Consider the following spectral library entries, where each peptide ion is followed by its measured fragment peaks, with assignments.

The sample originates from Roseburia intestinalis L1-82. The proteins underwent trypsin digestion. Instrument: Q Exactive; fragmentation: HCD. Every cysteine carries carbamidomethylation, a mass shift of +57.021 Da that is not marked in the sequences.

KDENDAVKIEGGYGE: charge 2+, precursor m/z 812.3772
BEGIN PEAKS
129.102 ... 100
136.076 ... 91 [immonium Y]
148.060 ... 25 [y1]
170.045 ... 10
187.071 ... 19 [y2-H2O]
193.097 ... 20 [int. GY-CO]
195.113 ... 9
205.082 ... 63 [y2]
221.092 ... 21 [int. GY]
226.118 ... 25 [b2-H2O]
227.102 ... 9 [b2-NH3]
243.134 ... 10 [int. IE]
244.093 ... 14 [int. EN]
244.129 ... 33 [b2]
278.113 ... 20 [int. GGY]
301.114 ... 13 [int. NDA]
335.135 ... 19 [int. GGYG]
355.161 ... 12 [b3-H2O]
361.151 ... 18
368.145 ... 38 [y3]
373.171 ... 21 [b3]
379.161 ... 16
389.145 ... 11
407.156 ... 23 [y4-H2O]
446.167 ... 13
464.178 ... 17 [y5-H2O]
470.189 ... 14 [b4-NH3]
482.188 ... 23 [y5]
485.274 ... 9
487.214 ... 9 [b4]
492.245 ... 9
545.184 ... 12
585.215 ... 16 [b5-NH3]
593.219 ... 9 [y6-H2O]
602.241 ... 41 [b5]
611.230 ... 20 [y6]
648.335 ... 24
656.250 ... 14 [b6-NH3]
673.278 ... 28 [b6]
687.833 ... 11
696.344 ... 42
705.358 ... 10
724.314 ... 12 [y7]
744.351 ... 20 [a7]
754.335 ... 10 [b7-H2O]
755.321 ... 19 [b7-NH3]
772.347 ... 90 [b7]
789.373 ... 23
803.373 ... 19 [precursor-H2O^2]
803.872 ... 27 [precursor-NH3^2]
852.410 ... 65 [y8]
900.442 ... 25 [b8]
951.477 ... 18 [y9]
995.516 ... 18 [b9-H2O]
1013.526 ... 25 [b9]
1014.543 ... 13
1022.516 ... 25 [y10]
1137.544 ... 10 [y11]
1142.568 ... 29 [b10]
1199.593 ... 9 [b11]
1251.583 ... 15 [y12]
1256.611 ... 14 [b12]
1380.630 ... 16 [y13]
1495.658 ... 23 [y14]
END PEAKS
Confidence: 99%